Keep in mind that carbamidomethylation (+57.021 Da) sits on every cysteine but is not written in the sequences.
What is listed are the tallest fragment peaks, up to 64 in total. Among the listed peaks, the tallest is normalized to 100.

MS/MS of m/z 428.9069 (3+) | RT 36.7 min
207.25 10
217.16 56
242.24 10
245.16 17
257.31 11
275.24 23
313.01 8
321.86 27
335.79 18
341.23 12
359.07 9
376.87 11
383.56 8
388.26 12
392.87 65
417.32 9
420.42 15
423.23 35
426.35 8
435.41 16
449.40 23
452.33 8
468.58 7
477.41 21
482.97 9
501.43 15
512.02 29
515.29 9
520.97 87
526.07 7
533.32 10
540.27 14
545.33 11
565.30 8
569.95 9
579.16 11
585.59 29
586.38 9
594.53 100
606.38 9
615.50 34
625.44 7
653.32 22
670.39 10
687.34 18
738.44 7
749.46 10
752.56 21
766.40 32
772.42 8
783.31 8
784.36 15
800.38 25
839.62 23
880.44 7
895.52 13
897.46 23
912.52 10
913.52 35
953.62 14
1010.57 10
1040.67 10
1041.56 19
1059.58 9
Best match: PFSNSHNLLKK [99%]
Mods: none; Precursor mass error: +0.2 ppm; Backbone bonds with an ion: 10 of 10; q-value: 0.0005; Protein match: creatine kinase (CKB, A0A6J0V223); Stretches of unproven order: none
Marked peaks: 594.53 y10^2+, 520.97 y9^2+, 392.87 b7^2+, 217.16 a2, 423.23 parent-H2O^3+, 615.50 y5, 766.40 b7-H2O, 449.40 b8^2+, 275.24 y2, 897.46 b8, 839.62 y7, 752.56 y6, 477.41 y8^2+, 335.79 b6^2+, 245.16 b2, 784.36 b7, 501.43 y4, 420.42 y7^2+, 953.62 y8, 388.26 y3, 376.87 y6^2+, 533.32 b5, 1010.57 b9, 1040.67 y9, 670.39 b6, 569.95 b10^2+, 515.29 b5-H2O, 383.56 b7-H2O^2+, 880.44 b8-NH3

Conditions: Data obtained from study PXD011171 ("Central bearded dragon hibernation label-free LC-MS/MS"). The biological source of the sample is Pogona vitticeps. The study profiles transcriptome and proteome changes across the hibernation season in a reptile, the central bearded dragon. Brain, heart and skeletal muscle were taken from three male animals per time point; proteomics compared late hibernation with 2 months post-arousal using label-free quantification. The enzyme used for digestion was trypsin. Instrument of acquisition: Orbitrap Fusion Lumos. Expect fragment mass errors of up to 0.5 m/z.